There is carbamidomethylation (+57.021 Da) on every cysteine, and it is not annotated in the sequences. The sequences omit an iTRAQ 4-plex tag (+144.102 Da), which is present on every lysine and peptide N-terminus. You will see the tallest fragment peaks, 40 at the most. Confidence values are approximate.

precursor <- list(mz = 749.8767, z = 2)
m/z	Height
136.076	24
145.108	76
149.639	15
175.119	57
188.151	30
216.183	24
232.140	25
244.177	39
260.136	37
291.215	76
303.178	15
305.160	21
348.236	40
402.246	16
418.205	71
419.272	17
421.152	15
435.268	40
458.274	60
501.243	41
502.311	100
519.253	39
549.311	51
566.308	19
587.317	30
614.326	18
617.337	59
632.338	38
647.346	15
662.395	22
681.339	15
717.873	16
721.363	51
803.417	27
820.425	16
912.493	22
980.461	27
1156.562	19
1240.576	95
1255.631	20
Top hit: SADTLWN(deam)M(ox)QK (98%)
Calculated monoisotopic mass: 1497.7377 Da; Error: +0.8 ppm; Species: Mus musculus; Observed mass: 1497.739 Da; Residues whose order the peaks leave open: none
Assignments: 502.311 (y3-CH4SO) | 145.108 (tag ion) | 291.215 (y1) | 418.205 (b3) | 617.337 (y4-CH4SO) | 501.243 (b4-H2O) | 519.253 (b4) | 632.338 (b5) | 803.417 (y5-CH4SO) | 232.140 (b1) | 566.308 (y3) | 614.326 (b5-H2O) | 419.272 (y2) | 717.873 (prec-CH4SO²⁺) | 402.246 (y2-NH3) | 303.178 (b2) | 681.339 (y4)

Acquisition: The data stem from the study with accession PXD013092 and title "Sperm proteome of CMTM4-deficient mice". The sample under study is from Mus musculus. The sample: material: sperm; itraq mix: Cmtm4 knockout and wild type. The peptides come from proteins digested with trypsin. Tandem mass spectra were obtained on Q Exactive.